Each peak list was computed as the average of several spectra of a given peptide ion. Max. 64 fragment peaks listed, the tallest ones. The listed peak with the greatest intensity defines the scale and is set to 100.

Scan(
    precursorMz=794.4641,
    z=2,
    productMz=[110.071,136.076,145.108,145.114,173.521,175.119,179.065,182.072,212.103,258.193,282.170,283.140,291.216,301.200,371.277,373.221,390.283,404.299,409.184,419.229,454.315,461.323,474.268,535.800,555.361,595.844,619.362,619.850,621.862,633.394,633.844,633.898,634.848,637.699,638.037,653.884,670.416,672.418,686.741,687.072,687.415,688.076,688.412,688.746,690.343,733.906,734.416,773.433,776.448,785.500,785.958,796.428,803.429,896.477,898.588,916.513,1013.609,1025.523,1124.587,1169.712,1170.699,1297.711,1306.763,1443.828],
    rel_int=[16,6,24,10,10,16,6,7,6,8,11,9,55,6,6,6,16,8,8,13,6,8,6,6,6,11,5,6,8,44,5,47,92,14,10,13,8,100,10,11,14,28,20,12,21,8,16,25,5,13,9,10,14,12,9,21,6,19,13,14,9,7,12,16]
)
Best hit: [iTRAQ4plex]-HHGVDIIPNAVK[iTRAQ4plex]
Confidence: 0.99
Intensity explained: 41%
Ions assigned:
  110.071 Imm-H
  145.108 intact tag
  282.170 b1
  283.140 int. PNA
  291.216 y1
  390.283 y2
  409.184 int. HGVD
  419.229 b2
  461.323 y3
  653.884 y11++
  672.418 y5
  690.343 b5
  785.500 y6
  785.958 parent-NH3++
  803.429 b6
  898.588 y7
  916.513 b7
  1013.609 y8
  1169.712 y10
  1170.699 y10 13C
  1297.711 b11
  1306.763 y11

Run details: The sample is from Plasmodium falciparum. The spectra were recorded with HCD fragmentation.